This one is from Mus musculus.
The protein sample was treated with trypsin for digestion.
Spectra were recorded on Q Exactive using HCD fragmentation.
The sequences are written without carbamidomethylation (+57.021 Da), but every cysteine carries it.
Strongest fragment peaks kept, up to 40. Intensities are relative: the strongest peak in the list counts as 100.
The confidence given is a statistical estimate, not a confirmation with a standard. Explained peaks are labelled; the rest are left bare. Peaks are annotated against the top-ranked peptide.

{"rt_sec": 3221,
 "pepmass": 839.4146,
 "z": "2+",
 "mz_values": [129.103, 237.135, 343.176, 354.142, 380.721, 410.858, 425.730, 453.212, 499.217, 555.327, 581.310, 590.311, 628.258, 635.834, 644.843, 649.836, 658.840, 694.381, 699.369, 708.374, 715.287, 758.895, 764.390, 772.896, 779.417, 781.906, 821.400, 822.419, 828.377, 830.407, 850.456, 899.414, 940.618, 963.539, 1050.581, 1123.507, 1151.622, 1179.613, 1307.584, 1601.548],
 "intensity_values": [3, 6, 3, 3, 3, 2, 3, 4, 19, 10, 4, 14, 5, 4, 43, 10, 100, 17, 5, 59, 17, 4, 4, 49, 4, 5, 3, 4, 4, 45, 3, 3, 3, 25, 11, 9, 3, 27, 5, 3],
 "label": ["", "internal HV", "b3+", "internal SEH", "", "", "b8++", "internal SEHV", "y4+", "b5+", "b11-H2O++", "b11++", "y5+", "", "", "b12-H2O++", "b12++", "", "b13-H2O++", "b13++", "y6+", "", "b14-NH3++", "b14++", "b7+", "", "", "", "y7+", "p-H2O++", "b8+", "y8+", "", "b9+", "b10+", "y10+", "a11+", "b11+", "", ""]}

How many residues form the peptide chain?
15 residues in total.

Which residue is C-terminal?
Aspartate (D).

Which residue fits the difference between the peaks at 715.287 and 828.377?
The gap comes to 113.090. The residue that fits is leucine or isoleucine (L/I), residue mass 113.084.

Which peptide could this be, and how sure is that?
- EGRVISHAISEHVED (secure, 99%)

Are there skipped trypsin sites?
Yes, 1; the enzyme did not cut after R3.

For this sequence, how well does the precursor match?
A theoretical m/z of 839.4132 puts the error at +1.7 ppm.

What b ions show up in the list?
b3, b5, b7, b8, b9, b10, b11, b12, b13 and b14.

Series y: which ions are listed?
y4, y5, y6, y7, y8 and y10.